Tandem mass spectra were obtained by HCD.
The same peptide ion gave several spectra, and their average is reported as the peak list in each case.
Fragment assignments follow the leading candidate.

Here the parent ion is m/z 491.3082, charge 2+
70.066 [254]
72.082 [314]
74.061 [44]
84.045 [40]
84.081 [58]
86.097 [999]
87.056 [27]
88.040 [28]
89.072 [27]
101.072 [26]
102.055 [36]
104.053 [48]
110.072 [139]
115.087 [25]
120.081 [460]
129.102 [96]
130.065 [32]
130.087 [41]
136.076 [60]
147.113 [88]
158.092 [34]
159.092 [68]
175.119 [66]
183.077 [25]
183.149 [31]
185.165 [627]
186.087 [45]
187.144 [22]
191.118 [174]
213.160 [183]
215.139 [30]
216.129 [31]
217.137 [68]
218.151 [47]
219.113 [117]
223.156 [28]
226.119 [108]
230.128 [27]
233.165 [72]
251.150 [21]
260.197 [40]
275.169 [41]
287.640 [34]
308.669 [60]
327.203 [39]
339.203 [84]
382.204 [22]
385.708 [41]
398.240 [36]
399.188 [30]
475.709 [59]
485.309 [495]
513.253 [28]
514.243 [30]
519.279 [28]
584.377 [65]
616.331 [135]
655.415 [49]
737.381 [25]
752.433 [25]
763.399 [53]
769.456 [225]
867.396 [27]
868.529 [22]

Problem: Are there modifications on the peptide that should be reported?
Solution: No, there is none to report.

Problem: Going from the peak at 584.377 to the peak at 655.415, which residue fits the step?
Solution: With a residue mass of 71.037, alanine (A) matches the gap of 71.038.

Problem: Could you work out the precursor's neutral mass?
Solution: 980.602 Da; that is (m/z − 1.00728) times 2.

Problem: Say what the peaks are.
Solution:
ion	m/z
y1	147.113
y2	260.197
y4	485.309
y5	584.377
y6	655.415
y7	769.456
y8	868.529
b2	213.160
b3	327.203
b4	398.240
y1-18	129.102
y1-17	130.087
y7-17	752.433
a2	185.165
int. NA-28	158.092
int. NA	186.087
int. PQ	226.119
int. PQL	339.203
int. NAVP	382.204
Imm-P	70.066
Imm-V	72.082
Imm-Q-17	84.045
Imm-K-17	84.081
Imm-L/I	86.097
Imm-N	87.056
Imm-Q	101.072

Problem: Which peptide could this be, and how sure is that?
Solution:
  LVNAVPQLK, 99%

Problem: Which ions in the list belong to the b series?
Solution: b2, b3 and b4.

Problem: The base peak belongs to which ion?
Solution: m/z 86.097 is Imm-L/I: the immonium ion of leucine or isoleucine.

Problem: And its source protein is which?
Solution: L-asparaginase 2 (ansB, P00805), residues 57 to 65.